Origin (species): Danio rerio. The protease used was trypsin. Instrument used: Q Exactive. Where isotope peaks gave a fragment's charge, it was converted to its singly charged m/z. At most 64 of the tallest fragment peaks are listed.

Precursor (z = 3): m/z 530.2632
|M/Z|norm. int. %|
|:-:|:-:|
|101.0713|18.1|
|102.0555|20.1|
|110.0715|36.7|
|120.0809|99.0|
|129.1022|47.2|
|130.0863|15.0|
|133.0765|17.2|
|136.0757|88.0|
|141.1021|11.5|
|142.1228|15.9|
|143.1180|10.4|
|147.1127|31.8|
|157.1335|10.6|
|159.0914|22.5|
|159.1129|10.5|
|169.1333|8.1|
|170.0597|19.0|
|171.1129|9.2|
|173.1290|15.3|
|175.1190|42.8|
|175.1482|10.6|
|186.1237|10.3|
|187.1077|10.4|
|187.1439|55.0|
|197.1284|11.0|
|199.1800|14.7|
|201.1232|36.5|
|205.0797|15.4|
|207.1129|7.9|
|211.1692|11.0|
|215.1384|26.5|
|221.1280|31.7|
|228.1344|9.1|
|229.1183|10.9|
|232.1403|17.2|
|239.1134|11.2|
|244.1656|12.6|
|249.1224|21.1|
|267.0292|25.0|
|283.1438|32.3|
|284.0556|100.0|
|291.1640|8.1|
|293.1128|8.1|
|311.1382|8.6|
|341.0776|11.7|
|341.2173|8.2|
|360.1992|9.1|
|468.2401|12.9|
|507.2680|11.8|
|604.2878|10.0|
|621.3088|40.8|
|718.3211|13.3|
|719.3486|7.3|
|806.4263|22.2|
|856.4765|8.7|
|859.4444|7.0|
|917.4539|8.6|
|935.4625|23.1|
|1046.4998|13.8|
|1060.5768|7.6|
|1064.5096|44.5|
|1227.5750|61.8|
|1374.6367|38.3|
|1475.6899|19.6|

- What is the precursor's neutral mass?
  (m/z − 1.00728) × 3 = 1587.768 Da.

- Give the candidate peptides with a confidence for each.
  1. ITFYEEK[+57.0215]NFQGR: 90%

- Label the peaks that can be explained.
  y1 175.1190 | y2 232.1403 | y3 360.1992 | y4 507.2680 | y5 621.3088 | y6 806.4263 | y7 935.4625 | y7++ 468.2401 | y8 1064.5096 | y9 1227.5750 | y10 1374.6367 | y11 1475.6899 | b2 215.1384 | y5-NH3 604.2878 | y7-H2O 917.4539 | y8-H2O 1046.4998 | b2-H2O 197.1284 | a2 187.1439 | internal TF-CO 221.1280 | internal TF 249.1224 | internal FY-CO 283.1438 | internal YE 293.1128 | internal FY 311.1382 | Imm-Q 101.0713 | Imm-E 102.0555 | Imm-F 120.0809 | Imm-Y 136.0757